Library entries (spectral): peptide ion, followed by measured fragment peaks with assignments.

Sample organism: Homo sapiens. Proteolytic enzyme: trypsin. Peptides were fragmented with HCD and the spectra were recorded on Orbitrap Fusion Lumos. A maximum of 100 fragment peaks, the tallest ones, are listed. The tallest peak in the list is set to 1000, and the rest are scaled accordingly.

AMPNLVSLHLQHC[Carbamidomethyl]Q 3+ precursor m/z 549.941
1234.637,57 y_10
1139.635,53
1121.553,182 y_9
1022.485,415 y_8
1002.569,88
1002.406,37
935.453,97 y_7
887.385,178
874.516,59
834.381,53
822.369,324 y_6
820.386,49
769.374,46
761.433,87
741.841,56
741.340,44
727.845,37
723.371,407 y_12²⁺
716.385,54
714.859,60 y_12-NH3²⁺
688.386,39
685.309,261 y_5
680.331,51
678.394,47
677.313,43
674.844,285 y_11²⁺
666.332,91 y_11-NH3²⁺
659.341,54
657.820,43
650.338,56
636.340,46
624.372,45 int(PNLVSL)
617.822,254 y_10²⁺
606.364,55
586.332,89
584.772,48
579.326,59
577.768,58
572.225,132 y_4
570.321,73
561.280,216 y_9²⁺
556.323,69
555.197,85 y_4-NH3
554.215,86 y_4-H2O
532.251,55
522.264,60
511.746,222 y_8²⁺
511.289,50 int(PNLVS)
507.293,53
482.583,414 y_12³⁺
476.907,109
453.210,75
451.267,44 int(SLHL)
444.197,73
444.166,309 y_3
437.214,107
424.256,108 int(PNLV)
416.225,184
411.688,118 y_6²⁺
396.261,71
381.219,56
379.235,121
379.208,50 int(HLQ)
366.178,53
338.183,47 int(SLH)
329.194,42
327.203,61 int(NLV)
325.187,471 int(PNL)
325.154,45
309.156,90
307.107,363 y_2
298.097,58 int(HC[Carbamidomethyl])
297.192,37
290.081,88 y_2-NH3
289.097,106 y_2-H2O
280.165,36
268.130,50
228.134,127 int(NL)
226.119,47
213.088,36
212.103,812 int(PN)
203.085,145 b_2
200.140,144 int(NL-CO)
185.165,49
184.108,114 int(PN-CO)
175.119,94
175.090,688 a_2
171.077,48
167.082,146
155.082,74
147.113,40
147.077,102 y_1
136.076,49
133.043,74 Imm-C(cam)
130.050,63 y_1-NH3
129.102,56
127.087,1000
120.081,63
115.087,43
110.071,183 Imm-H
Chance of being right: 0.99

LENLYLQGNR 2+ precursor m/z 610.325
1117.529,84
1106.560,104 y_9
1089.545,48
1072.554,87
1034.499,199
1020.550,63
977.518,663 y_8
971.506,320
960.494,75 y_8-NH3
953.493,77
921.452,167
907.502,44
895.460,48
864.429,84
863.475,263 y_7
850.480,75
842.464,335
825.411,99
775.344,51
771.428,291
768.391,46
765.361,438
753.426,224
750.390,1000 y_6
733.365,59 y_6-NH3
658.342,606
656.375,48
634.321,301
605.277,58
600.302,52
587.327,642 y_5
577.289,70
559.273,596
543.281,52
534.295,41
517.753,708
510.778,227
474.242,303 y_4
470.261,72 b_4
457.214,81 y_4-NH3
449.204,189
444.246,441
442.267,82 a_4
431.193,83
430.230,439
429.246,67
425.743,505
415.183,95
412.219,99
401.184,63
391.198,72 int(NLY)
378.166,102
377.217,52
373.211,55
360.156,168
357.177,476 b_3
355.198,156
355.070,103
346.183,192 y_3
339.167,78 b_3-H2O
317.183,44
316.114,62
314.171,57
302.135,154
299.171,51 int(LQG)
277.155,42
270.145,247
268.166,67
268.129,65
260.161,56
249.124,248
244.166,636
244.093,76
243.134,370 b_2
242.150,153
231.113,370
231.098,102
228.134,68
226.155,79
221.129,452
215.139,378 a_2
204.134,39
203.103,54
201.087,84
200.140,144
188.103,40
187.072,95
178.247,47
176.107,350
175.119,122 y_1
171.077,414
159.077,107
155.082,104
147.113,66
143.082,102
141.066,81
136.076,73 Imm-Y
129.102,88
127.087,50
120.081,427
Chance of being right: 0.99

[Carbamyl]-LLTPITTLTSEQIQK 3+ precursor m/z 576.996
1148.618,103 y_10
1047.564,59 y_9
967.513,97
963.587,38
946.523,59 y_8
833.437,189 y_7
816.519,38
732.388,128 y_6
705.416,56
703.435,55
645.357,65 y_5
604.369,95
540.266,49
531.328,39
516.313,55 y_4
491.281,50
464.215,41
459.281,46
441.198,58
418.995,45
415.254,65
415.036,45
413.240,50
395.229,74
393.178,89
392.163,39
388.254,60 y_3
378.198,59
377.217,44
373.186,62
371.228,113 b_3
360.155,36
355.070,370
350.151,63
349.151,44
348.118,38
331.174,47
327.201,106
319.177,37
312.191,56
299.061,70
294.181,252
287.148,61
285.009,69
284.196,38
283.175,134
281.148,48
275.171,43 y_2
270.182,115 b_2
270.144,37
263.139,39
258.145,50 y_2-NH3
256.202,102
255.133,52
253.118,36
243.122,45
242.149,44
239.149,122
239.095,53
235.107,43
229.118,37
228.134,73
227.175,39
226.119,88
221.138,60
215.139,73
211.144,101
201.123,63
199.180,47
198.185,63
197.128,52
195.123,112
187.144,43
187.107,48
183.149,179
178.253,79
178.243,56
177.112,288
175.119,53
175.096,49
169.133,48
159.091,71
157.097,164 b_1
155.117,42
155.081,38
155.070,87
147.113,83 y_1
147.101,58
143.118,54
137.060,95
136.076,227
133.086,1000
131.070,81
130.086,45 y_1-NH3
130.065,40
129.102,212 a_1
120.081,388
113.059,49
111.044,46
110.071,70
Chance of being right: 0.90

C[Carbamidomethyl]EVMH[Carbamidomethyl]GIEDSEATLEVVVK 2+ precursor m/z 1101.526
1956.872,63 b_17
1857.793,102 b_16
1758.731,218 b_15
1682.868,74 y_15
1629.680,105 b_14
1516.601,201 b_13
1498.589,216 b_13-H2O
1488.782,301 y_14
1469.661,49
1437.687,54
1431.762,64 y_13
1415.557,343 b_12
1344.519,241 b_11
1338.619,59
1326.506,56 b_11-H2O
1318.675,126 y_12
1239.549,78
1215.475,131 b_10
1189.633,71 y_11
1128.446,310 b_9
1093.017,114 parent-NH3²⁺
1092.517,68 parent-H2O²⁺
1074.609,131 y_10
1069.010,121
1063.414,48
1013.417,249 b_8
997.419,49
956.991,51 y_17²⁺
929.400,63 b_16²⁺
920.395,56 b_16-H2O²⁺
907.461,111 y_16²⁺
884.376,283 b_7
879.871,235 b_15²⁺
870.865,196 b_15-H2O²⁺
858.531,69 y_8
856.378,73 a_7
841.933,287 y_15²⁺
815.348,105 b_14²⁺
806.343,293 b_14-H2O²⁺
797.339,66
792.348,81
787.495,62 y_7
771.292,263 b_6
758.807,430 b_13²⁺
749.801,1000 b_13-H2O²⁺
744.810,71
740.796,140
736.301,69
735.803,56
728.308,53
725.397,56
714.271,401 b_5
708.283,333 b_12²⁺
699.276,80 b_12-H2O²⁺
686.444,55 y_6
686.275,274 a_5
672.765,275 b_11²⁺
663.758,163 b_11-H2O²⁺
658.769,62
620.280,54
608.242,83 b_10²⁺
573.361,143 y_5
546.752,49
444.318,281 y_4
443.250,46 int(TLEV)
415.219,61 int(EATL)
389.149,359 b_3
366.139,114
361.153,54 a_3
345.250,332 y_3
344.182,126 int(TLE)
342.203,62 int(LEV)
328.186,54 int(EVV)
326.129,80 int(MH[Carbamidomethyl])
290.081,272 b_2
274.092,97
262.085,46 a_2
246.181,490 y_2
243.134,175 int(IE)
229.118,83 int(EV)
228.171,72 y_2-H2O
215.139,121 int(TL)
204.087,780
199.144,99 int(VV)
199.071,51
189.087,66
187.144,66 int(TL-CO)
186.076,211
175.119,53
171.149,75 int(VV-CO)
171.076,77
168.066,202
167.093,305
155.082,54
147.113,347 y_1
144.066,110
138.055,493
130.086,125 y_1-NH3
129.102,183 y_1-H2O
126.055,427
Chance of being right: 0.90

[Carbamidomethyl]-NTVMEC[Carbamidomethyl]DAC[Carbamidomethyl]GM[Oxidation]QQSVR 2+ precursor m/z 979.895
1686.673,41 y_14
1622.676,114 y_14-CH4SO
1587.603,174 y_13
1569.589,21 y_13-H2O
1523.606,392 y_13-CH4SO
1506.585,28
1456.564,140 y_12
1438.548,50 y_12-H2O
1392.565,280 y_12-CH4SO
1374.555,48
1327.520,199 y_11
1307.511,20
1263.522,317 y_11-CH4SO
1246.498,25
1167.490,125 y_10
1146.502,20
1116.490,21
1103.491,209 y_10-CH4SO
1052.463,188 y_9
1031.484,26
988.464,333 y_9-CH4SO
981.949,46
971.439,22
953.438,18
917.427,222 y_8-CH4SO
900.400,20
857.400,18
821.395,173 y_7
804.367,19 y_7-NH3
797.370,20
764.374,38 y_6
757.396,202 y_7-CH4SO
752.366,25
700.374,28 y_6-CH4SO
632.271,43 b_5
617.338,136 y_5
615.246,23 b_5-NH3
607.186,27
600.310,31 y_5-NH3
590.300,18
536.149,46 int(MEC[Carbamidomethyl]D)
503.229,72 b_4
489.279,115 y_4
486.201,28 b_4-NH3
472.251,22 y_4-NH3
458.135,23
421.121,38 int(MEC[Carbamidomethyl])
405.108,19 int(EC[Carbamidomethyl]D)
387.097,27 int(EC[Carbamidomethyl]D-H2O)
372.188,239 b_3
361.220,200 y_3
360.159,26 int(VME)
355.162,82 b_3-NH3
354.177,518 b_3-H2O
347.102,36 int(C[Carbamidomethyl]DA)
337.151,160
328.161,24
327.166,44
326.183,46
317.181,20
313.151,23
311.135,39
309.156,48
290.081,17 int(EC[Carbamidomethyl])
283.140,36
276.065,29 int(C[Carbamidomethyl]D)
274.188,59 y_2
274.092,18
273.120,385 b_2
262.119,17
261.091,75 int(ME)
256.093,55 b_2-NH3
255.144,18
255.109,1000 b_2-H2O
245.125,129 a_2
238.082,166
231.116,24 int(VM)
229.093,74
228.098,176
227.114,44
226.118,18
212.067,18
210.088,64
204.087,30
203.122,34 int(VM-CO)
201.123,22 int(TV)
200.103,85
183.077,84
175.119,173 y_1
173.129,19 int(TV-CO)
172.072,22 b_1
171.077,32
168.077,30
155.118,16
144.077,67 a_1
141.066,17
138.055,29
133.043,19 Imm-C(cam)
127.050,95
126.055,21
Chance of being right: 0.85